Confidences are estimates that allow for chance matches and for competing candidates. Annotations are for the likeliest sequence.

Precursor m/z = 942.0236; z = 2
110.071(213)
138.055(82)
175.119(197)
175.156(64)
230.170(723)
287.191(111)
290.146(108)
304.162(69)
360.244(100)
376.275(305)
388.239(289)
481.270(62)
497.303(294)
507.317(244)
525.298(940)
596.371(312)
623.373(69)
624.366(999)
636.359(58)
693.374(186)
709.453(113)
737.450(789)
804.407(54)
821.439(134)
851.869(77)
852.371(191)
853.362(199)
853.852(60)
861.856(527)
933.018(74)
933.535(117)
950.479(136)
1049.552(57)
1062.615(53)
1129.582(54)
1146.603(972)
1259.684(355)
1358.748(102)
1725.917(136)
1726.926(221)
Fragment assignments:
376.28,y(1)
507.32,y(2)
636.36,y(3)
693.37,y(4)
821.44,y(5)
950.48,y(6)
1049.55,y(7)
1146.60,y(8)
1259.68,y(9)
1358.75,y(10)
287.19,b(1)
388.24,b(2)
525.30,b(3)
624.37,b(4)
737.45,b(5)
1062.62,b(8)
804.41,y(5)-NH3
1129.58,y(8)-NH3
360.24,a(2)
497.30,a(3)
596.37,a(4)
709.45,a(5)
933.02,p-H2O 2+
110.07,imm(H)
230.17,whole tag
Top candidate: [+229.1629]-GTHVLPVEQGEMK[+229.1629] (confidence 99%)
Elemental formula: C77[13C]8H141N19[15N]2O24S | Precursor error: -3.3 ppm | Bond coverage: 12 of 12 | Protein's organism: Canis lupus | Neutral mass: 1882.033 Da | Order not shown by the fragments: none

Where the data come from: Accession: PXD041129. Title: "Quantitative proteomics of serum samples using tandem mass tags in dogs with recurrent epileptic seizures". organism=Canis lupus. Proteolysis was carried out with trypsin. These spectra were measured on Q Exactive.